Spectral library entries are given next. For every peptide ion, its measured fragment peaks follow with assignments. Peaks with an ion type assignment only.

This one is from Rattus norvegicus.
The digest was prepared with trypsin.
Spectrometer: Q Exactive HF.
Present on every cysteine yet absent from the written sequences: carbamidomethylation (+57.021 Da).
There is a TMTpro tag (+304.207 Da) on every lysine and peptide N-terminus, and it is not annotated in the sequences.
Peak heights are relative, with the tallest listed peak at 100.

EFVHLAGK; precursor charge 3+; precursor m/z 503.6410
110.07 100 "immonium H"
120.08 9 "immonium F"
223.16 4 "int(HL-CO)"
251.15 4 "int(HL)"
305.21 5 "tag ion"
350.22 1 "int(VHL)"
406.26 1 "a1"
434.26 11 "b1"
451.32 9 "y1"
508.34 20 "y2"
553.33 5 "a2"
579.38 41 "y3"
581.33 39 "b2"
652.40 13 "a3"
680.39 87 "b3"
692.46 18 "y4"
789.46 7 "a4"
817.45 28 "b4"
829.52 7 "y5"
902.54 1 "a5"
930.54 4 "b5"
1001.57 2 "b6"
1508.91 2 "p"
Estimated confidence: 99%

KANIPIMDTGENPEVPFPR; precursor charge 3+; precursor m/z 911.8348
120.08 5 "immonium F"
175.12 5 "y1"
183.15 6 "int(IP-CO)"
211.14 5 "int(IP)"
227.10 6 "int(PE)"
255.15 12 "y2-NH3"
272.17 7 "y2"
305.21 8 "tag ion"
369.26 5 "b1++"
404.78 5 "b2++"
499.27 5 "y4-NH3"
516.29 29 "y4"
615.36 26 "y5"
737.52 5 "b1"
744.40 3 "y6"
841.46 36 "y7"
894.60 9 "a3"
922.60 86 "b3"
938.47 4 "y8-NH3"
955.50 23 "y8"
1007.69 62 "a4"
1035.68 100 "b4"
1084.55 6 "y9"
1132.73 9 "b5"
1141.56 21 "y10"
1242.61 48 "y11"
1245.82 32 "b6"
1357.64 26 "y12"
1376.86 8 "b7"
1488.68 35 "y13"
1491.89 24 "b8"
1592.94 7 "b9"
1601.76 11 "y14"
1649.96 5 "b10"
1680.80 6 "y15-H2O"
1698.82 92 "y15"
1779.00 15 "b11"
1811.91 3 "y16"
1893.04 15 "b12"
1925.94 4 "y17"
1996.98 6 "y18"
2119.14 5 "b14"
Estimated confidence: 99%

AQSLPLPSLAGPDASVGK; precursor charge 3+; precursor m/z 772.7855
155.08 2 "int(GP)"
157.10 3 "int(VG)"
167.08 8 "int(PS-H2O)"
183.15 5 "int(LP-CO)"
185.09 10 "int(PS)"
211.14 5 "int(LP)"
213.09 10 "int(PD)"
226.12 1 "int(AGP)"
270.11 9 "int(GPD)"
280.17 10 "int(SLP-H2O)"
284.12 8 "int(PDA)"
298.18 7 "int(SLP)"
305.21 4 "tag ion"
341.15 6 "int(AGPD)"
369.21 6 "int(PSLA)"
371.16 3 "int(PDAS)"
376.25 7 "b1"
395.23 3 "int(PLPS)"
426.23 2 "int(QSLP)"
451.32 13 "y1"
504.31 9 "b2"
508.34 75 "y2"
527.25 1 "int(PDASVG)"
563.35 2 "a3"
573.33 11 "b3-H2O"
579.35 2 "int(PLPSLA)"
591.34 29 "b3"
607.41 26 "y3"
676.43 16 "y4-H2O"
686.42 22 "b4-H2O"
694.44 34 "y4"
704.43 100 "b4"
747.47 1 "y5-H2O"
765.48 13 "y5"
801.48 20 "b5"
880.51 6 "y6"
886.57 12 "a6"
896.55 1 "b6-H2O"
914.56 81 "b6"
959.55 3 "y7-H2O"
977.56 25 "y7"
1011.62 4 "b7"
1016.57 3 "y8-H2O"
1034.58 27 "y8"
1070.66 2 "a8"
1080.64 6 "b8-H2O"
1087.60 1 "y9-H2O"
1098.65 8 "b8"
1105.62 10 "y9"
1183.74 2 "a9"
1193.72 3 "b9-H2O"
1211.73 6 "b9"
1218.70 1 "y10"
1254.77 1 "a10"
1282.77 10 "b10"
1339.79 6 "b11"
1384.78 1 "y12-H2O"
1402.79 6 "y12"
1533.86 1 "b13-H2O"
Estimated confidence: 99%

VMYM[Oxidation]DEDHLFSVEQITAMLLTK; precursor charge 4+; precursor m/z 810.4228
110.07 4 "immonium H"
120.08 8 "immonium F"
136.08 5 "immonium Y"
197.13 7 "int(IT-H2O)"
215.14 4 "int(IT)"
240.10 5 "int(EQ-H2O)"
258.11 5 "int(EQ)"
305.21 5 "tag ion"
404.28 3 "b1"
451.32 41 "y1"
535.32 3 "b2"
552.37 63 "y2"
647.44 5 "y3-H2O"
665.45 37 "y3"
698.39 3 "b3"
760.53 4 "y4-H2O"
778.54 13 "y4"
909.58 5 "y5"
1140.52 2 "b7-CH4SO"
1204.52 5 "b7"
1313.58 6 "a8"
1341.58 19 "b8"
1390.66 5 "b9-CH4SO"
1426.67 5 "a9"
1454.66 25 "b9"
1537.73 5 "b10-CH4SO"
1583.73 6 "b10-H2O"
1601.73 43 "b10"
1624.76 2 "b11-CH4SO"
1660.76 2 "a11"
1670.75 42 "b11-H2O"
1688.76 44 "b11"
1759.84 6 "a12"
1769.82 70 "b12-H2O"
1787.83 36 "b12"
1852.87 12 "b13-CH4SO"
1888.88 3 "a13"
1898.86 4 "b13-H2O"
1916.87 94 "b13"
1980.93 13 "b14-CH4SO"
2016.94 9 "a14"
2026.92 11 "b14-H2O"
2044.93 100 "b14"
2094.01 3 "b15-CH4SO"
2130.01 2 "a15"
2158.02 2 "b15"
2241.05 28 "b16-H2O"
2259.06 14 "b16"
2312.09 9 "b17-H2O"
2330.10 6 "b17"
Estimated confidence: 99%

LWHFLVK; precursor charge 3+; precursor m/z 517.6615
110.07 60 "immonium H"
120.08 30 "immonium F"
159.09 6 "immonium W"
233.16 6 "int(FL-CO)"
257.14 3 "int(HF-CO)"
261.16 3 "int(FL)"
285.13 4 "int(HF)"
296.15 3 "int(WH-CO)"
305.21 8 "tag ion"
324.15 2 "int(WH)"
390.30 8 "a1"
418.30 38 "b1"
451.32 35 "y1"
471.21 2 "int(WHF)"
550.39 41 "y2"
576.38 9 "a2"
604.38 46 "b2"
663.47 32 "y3"
713.44 100 "a3"
741.44 71 "b3"
810.54 20 "y4"
860.51 9 "a4"
888.51 18 "b4"
947.60 5 "y5"
1001.59 6 "b5"
1100.66 1 "b6"
Estimated confidence: 99%